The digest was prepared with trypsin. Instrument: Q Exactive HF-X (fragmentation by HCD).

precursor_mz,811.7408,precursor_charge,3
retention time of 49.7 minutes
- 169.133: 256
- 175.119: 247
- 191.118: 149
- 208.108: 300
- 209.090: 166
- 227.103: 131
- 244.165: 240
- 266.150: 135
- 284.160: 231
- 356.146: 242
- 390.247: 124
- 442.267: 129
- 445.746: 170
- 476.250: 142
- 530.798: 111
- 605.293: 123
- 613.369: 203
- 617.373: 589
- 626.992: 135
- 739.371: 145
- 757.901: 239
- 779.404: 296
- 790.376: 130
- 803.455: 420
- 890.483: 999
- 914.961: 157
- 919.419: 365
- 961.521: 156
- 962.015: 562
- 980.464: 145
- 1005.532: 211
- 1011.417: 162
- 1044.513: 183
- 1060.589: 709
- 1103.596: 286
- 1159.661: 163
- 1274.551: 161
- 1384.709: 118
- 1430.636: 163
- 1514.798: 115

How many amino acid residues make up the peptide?
The peptide has 22 residues.

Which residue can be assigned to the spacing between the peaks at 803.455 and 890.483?
The step is 87.028; serine (S) has residue mass 87.032 and matches it.

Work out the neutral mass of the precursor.
2432.201 Da; that is (m/z − 1.00728) times 3.

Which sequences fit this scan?
AFKEEGQEPEEVGISWGAVSKR
Posterior probability: 99%
Other contenders: none found

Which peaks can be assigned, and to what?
{"y8": 890.483, "y10": 1060.589, "y6": 617.373, "y7": 803.455, "b8": 919.419, "y1": 175.119, "int EPE": 356.146, "y14²⁺": 757.901, "y8²⁺": 445.746, "int EP-H2O": 209.090, "y11": 1159.661, "b13": 1430.636, "b11": 1274.551, "y17²⁺": 914.961, "a2": 191.118, "b4": 476.250, "int EP": 227.103, "b7": 790.376, "y3": 390.247, "b5": 605.293, "y14": 1514.798, "y10²⁺": 530.798}

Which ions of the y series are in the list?
y1, y3, y6, y7, y8, y10, y11, y14 and y17.